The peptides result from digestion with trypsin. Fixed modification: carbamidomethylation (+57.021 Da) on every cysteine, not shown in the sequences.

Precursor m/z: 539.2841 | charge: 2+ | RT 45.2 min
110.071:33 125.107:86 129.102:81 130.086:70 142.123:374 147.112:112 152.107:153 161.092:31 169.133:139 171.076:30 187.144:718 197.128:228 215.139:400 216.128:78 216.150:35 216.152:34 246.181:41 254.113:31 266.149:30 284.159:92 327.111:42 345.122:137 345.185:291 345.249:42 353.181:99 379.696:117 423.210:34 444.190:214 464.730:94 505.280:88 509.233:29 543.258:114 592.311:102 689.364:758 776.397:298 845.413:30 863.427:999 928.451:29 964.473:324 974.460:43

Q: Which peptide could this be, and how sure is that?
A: LTSSPSCVVK
Confidence in the match: confident, 99%
Close rivals: none

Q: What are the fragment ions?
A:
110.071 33 none
125.107 86 none
129.102 81 y1-H2O
130.086 70 y1-NH3
142.123 374 none
147.112 112 y1
152.107 153 none
161.092 31 none
169.133 139 none
171.076 30 none
187.144 718 a2
197.128 228 b2-H2O
215.139 400 b2
216.128 78 none
216.150 35 none
216.152 34 none
246.181 41 y2
254.113 31 none
266.149 30 none
284.159 92 b3-H2O
327.111 42 PSC-H2O internal
345.122 137 PSC internal
345.185 291 y6 2+
345.249 42 y3
353.181 99 none
379.696 117 y7-H2O 2+
423.210 34 y8-H2O 2+
444.190 214 PSCV internal
464.730 94 none
505.280 88 y4
509.233 29 none
543.258 114 PSCVV internal
592.311 102 y5
689.364 758 y6
776.397 298 y7
845.413 30 y8-H2O
863.427 999 y8
928.451 29 none
964.473 324 y9
974.460 43 none

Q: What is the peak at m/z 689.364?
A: The peak at m/z 689.364 is the ion y6, which here means the last 6 residues (PSCVVK), charge 1+.

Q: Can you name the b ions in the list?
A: b2.

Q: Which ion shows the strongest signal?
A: m/z 863.427 = y8; the last 8 residues (SSPSCVVK), charge 1+.

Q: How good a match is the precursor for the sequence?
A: Taking 539.2841 as the calculated m/z, the error equals 0.0 ppm.